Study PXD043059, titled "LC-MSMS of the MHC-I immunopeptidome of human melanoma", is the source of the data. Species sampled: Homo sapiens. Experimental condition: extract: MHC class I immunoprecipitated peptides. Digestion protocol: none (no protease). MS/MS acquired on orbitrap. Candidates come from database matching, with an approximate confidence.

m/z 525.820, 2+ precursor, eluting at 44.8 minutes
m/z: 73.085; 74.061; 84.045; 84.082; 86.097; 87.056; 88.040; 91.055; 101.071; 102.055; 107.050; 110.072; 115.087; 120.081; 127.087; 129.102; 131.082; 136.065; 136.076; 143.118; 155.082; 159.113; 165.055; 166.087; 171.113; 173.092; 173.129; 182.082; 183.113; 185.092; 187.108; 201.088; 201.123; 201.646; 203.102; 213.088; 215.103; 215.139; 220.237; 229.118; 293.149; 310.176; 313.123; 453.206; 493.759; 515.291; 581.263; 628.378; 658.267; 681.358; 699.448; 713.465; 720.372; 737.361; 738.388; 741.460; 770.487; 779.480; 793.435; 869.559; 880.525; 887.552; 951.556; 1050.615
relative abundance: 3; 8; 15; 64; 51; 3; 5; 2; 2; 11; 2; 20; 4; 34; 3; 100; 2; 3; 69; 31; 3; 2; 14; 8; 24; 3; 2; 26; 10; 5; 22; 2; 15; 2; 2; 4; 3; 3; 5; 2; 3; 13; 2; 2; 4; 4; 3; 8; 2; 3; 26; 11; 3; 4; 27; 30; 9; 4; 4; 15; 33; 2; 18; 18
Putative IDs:
#1 VATSRIIKY, probability 99%
Modifications: none; Formula: C48H83N13O13; Backbone bonds with an ion: 7 of 8; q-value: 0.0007; Precursor neutral mass: 1049.625 Da
Identified fragments: 136.076 immonium Y | 84.082 immonium K-NH3 | 86.097 immonium L/I | 880.525 y7 | 143.118 a2 | 741.460 b7 | 182.082 y1 | 171.113 b2 | 951.556 y8 | 869.559 b8 | 310.176 y2 | 713.465 a7 | 74.061 immonium T | 628.378 b6 | 779.480 y6 | 515.291 b5 | 293.149 y2-NH3